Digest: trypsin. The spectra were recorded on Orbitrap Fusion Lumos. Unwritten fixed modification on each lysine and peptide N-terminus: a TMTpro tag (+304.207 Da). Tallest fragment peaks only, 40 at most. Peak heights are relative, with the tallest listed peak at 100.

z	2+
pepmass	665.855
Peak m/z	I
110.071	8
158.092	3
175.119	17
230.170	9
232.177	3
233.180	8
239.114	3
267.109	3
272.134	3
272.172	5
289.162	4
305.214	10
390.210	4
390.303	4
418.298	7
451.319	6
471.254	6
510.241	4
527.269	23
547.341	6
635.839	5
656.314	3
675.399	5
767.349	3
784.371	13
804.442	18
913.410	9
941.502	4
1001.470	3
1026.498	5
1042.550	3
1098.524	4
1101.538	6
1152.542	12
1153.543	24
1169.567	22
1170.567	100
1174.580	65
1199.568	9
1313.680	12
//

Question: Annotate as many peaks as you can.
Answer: 175.119 is y1+, 289.162 is y2+, 390.210 is y3+, 527.269 is y4+, 656.314 is y5+, 784.371 is y6+, 913.410 is y7+, 418.298 is b1+, 547.341 is b2+, 675.399 is b3+, 804.442 is b4+, 941.502 is b5+, 471.254 is b5++, 1042.550 is b6+, 158.092 is y1-NH3+, 272.134 is y2-NH3+, 510.241 is y4-NH3+, 767.349 is y6-NH3+, 390.303 is a1+, 110.071 is imm. H, 305.214 is whole tag

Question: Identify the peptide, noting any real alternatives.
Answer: LEQEHTNR, near certain

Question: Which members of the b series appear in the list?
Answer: b1, b2, b3, b4, b5 and b6.